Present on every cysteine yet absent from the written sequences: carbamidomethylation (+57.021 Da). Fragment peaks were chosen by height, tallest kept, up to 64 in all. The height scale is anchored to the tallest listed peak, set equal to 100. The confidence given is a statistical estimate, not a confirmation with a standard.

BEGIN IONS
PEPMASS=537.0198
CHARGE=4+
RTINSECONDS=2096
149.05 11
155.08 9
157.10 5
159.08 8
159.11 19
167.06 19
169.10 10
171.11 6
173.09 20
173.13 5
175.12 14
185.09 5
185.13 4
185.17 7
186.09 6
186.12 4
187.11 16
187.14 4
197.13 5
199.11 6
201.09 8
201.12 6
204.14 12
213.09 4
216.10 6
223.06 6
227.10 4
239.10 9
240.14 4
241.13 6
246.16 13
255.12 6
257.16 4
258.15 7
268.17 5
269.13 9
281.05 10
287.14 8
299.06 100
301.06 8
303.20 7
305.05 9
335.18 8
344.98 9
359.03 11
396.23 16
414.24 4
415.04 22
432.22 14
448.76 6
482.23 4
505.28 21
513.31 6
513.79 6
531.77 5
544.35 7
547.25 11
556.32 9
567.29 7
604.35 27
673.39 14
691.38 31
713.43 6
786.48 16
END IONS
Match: KRVEISPESVETNEN(deam)GEAR (more likely than not, 80%) or something else (less likely, 20%)
Measured neutral mass: 2144.050 Da
Marked peaks: y1 (175.12); y2 (246.16); b4++ (257.16); y4 (432.22); b4 (513.31); b9++ (513.79); y5 (547.25); b6 (713.43)

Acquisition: Species in the dataset: Candidatus Kuenenia stuttgartensis and Candidatus Brocadia sapporoensis. Experimental condition: material: enrichment culture biomass. Digestion: trypsin. The measurements used Q Exactive as the mass spectrometer and HCD for fragmentation.